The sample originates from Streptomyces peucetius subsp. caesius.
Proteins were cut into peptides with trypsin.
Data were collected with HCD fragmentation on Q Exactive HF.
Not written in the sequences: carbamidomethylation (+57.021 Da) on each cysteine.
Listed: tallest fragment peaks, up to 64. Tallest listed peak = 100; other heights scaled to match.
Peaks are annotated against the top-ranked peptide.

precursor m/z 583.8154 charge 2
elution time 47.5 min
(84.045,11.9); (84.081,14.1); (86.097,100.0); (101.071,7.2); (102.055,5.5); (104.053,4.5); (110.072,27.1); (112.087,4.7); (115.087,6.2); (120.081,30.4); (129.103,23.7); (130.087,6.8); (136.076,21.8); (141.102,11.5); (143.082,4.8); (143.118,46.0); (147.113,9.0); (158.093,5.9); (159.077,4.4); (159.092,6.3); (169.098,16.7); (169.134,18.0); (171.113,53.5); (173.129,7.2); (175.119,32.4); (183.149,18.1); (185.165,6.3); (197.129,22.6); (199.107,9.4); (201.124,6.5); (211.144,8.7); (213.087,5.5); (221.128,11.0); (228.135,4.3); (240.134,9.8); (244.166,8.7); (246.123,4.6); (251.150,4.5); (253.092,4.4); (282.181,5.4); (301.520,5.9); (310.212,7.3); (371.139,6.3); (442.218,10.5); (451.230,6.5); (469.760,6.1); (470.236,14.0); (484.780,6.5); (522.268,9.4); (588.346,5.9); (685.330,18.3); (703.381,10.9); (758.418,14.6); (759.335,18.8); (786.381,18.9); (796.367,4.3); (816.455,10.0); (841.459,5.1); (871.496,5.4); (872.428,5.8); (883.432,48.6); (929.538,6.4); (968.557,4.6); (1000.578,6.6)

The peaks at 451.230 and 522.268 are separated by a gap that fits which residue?
The gap equals 71.038 and corresponds to alanine (A), which has a residue mass of 71.037.

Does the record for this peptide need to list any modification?
None to report.

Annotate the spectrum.
y1 +R 175.119; y3 +FE 451.230; y4 +A 522.268; y5 +Y 685.330; y6 +T 786.381; y7 +P 883.432; y7++ 442.218; b2 +VA 171.113; y1-NH3 158.093; a2 143.118; internal-LP-CO 183.149; internal-PT 199.107; internal-LP 211.144; internal-ALP 282.181; imm E-H2O 84.045; imm L/I 86.097; imm E 102.055; imm R-NH3 112.087; imm F 120.081; imm Y 136.076

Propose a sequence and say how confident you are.
VALPTYAFER (very high, 99%)